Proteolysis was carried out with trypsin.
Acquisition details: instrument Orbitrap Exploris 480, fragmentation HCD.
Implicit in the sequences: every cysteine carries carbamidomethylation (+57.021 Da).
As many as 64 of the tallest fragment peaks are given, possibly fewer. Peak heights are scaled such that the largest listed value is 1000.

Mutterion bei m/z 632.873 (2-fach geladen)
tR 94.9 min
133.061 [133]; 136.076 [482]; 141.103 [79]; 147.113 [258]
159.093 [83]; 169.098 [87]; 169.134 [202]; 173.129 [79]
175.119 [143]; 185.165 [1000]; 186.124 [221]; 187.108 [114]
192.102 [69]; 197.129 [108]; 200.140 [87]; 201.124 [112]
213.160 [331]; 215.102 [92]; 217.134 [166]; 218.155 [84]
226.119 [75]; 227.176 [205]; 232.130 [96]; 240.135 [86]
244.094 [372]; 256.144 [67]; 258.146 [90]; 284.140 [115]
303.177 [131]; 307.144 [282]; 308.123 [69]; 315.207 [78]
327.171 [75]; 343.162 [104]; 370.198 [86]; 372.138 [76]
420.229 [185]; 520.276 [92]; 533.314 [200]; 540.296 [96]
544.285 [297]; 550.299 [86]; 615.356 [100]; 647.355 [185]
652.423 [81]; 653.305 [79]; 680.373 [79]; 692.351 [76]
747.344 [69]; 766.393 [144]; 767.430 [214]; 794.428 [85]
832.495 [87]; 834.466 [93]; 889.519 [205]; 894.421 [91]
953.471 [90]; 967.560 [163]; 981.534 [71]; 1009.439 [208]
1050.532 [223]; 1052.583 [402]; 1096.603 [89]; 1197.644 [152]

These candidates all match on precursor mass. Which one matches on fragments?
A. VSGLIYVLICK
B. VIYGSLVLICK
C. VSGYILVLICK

B, that is, VIYGSLVLICK.

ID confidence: very high, 99%
Peak labels: 136.08 is immonium Y, 147.11 is y1, 185.17 is a2, 213.16 is b2, 240.14 is int GSL-H2O, 258.15 is int GSL, 307.14 is y2, 308.12 is int YGS, 420.23 is y3, 520.28 is b5, 533.31 is y4, 615.36 is b6-H2O, 832.50 is y7, 889.52 is y8, 1052.58 is y9